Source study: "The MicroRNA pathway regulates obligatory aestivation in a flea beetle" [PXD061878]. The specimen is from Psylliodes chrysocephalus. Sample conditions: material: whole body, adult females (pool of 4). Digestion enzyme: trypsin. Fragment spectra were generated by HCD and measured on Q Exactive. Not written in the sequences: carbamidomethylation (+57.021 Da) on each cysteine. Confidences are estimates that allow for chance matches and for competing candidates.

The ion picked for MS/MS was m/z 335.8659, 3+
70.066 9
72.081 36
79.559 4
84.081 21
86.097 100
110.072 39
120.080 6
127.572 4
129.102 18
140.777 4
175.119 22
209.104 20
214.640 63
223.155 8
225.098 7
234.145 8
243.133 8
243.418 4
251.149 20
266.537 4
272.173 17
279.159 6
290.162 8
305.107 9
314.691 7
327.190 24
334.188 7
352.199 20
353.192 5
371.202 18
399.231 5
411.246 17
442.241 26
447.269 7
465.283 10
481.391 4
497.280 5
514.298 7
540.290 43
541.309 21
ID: HITLVAHSK (high)
Mods: none
Precursor mass error: -0.8 ppm
Matched intensity: 58%
Backbone bonds with an ion: 6 of 8
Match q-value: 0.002
Observed mass: 1004.576 Da
Residues the ladder does not order: H1-I2, S8-K9
Assignments: {"y2": 234.15, "y3": 371.20, "y4": 442.24, "y5": 541.31, "b2": 251.15, "b3": 352.20, "b4": 465.28, "y1-H2O": 129.10, "y3-H2O": 353.19, "b3-H2O": 334.19, "b4-H2O": 447.27, "a2": 223.16, "int. AH": 209.10, "int. HS": 225.10, "V immonium": 72.08, "K-NH3 immonium": 84.08, "L/I immonium": 86.10, "H immonium": 110.07}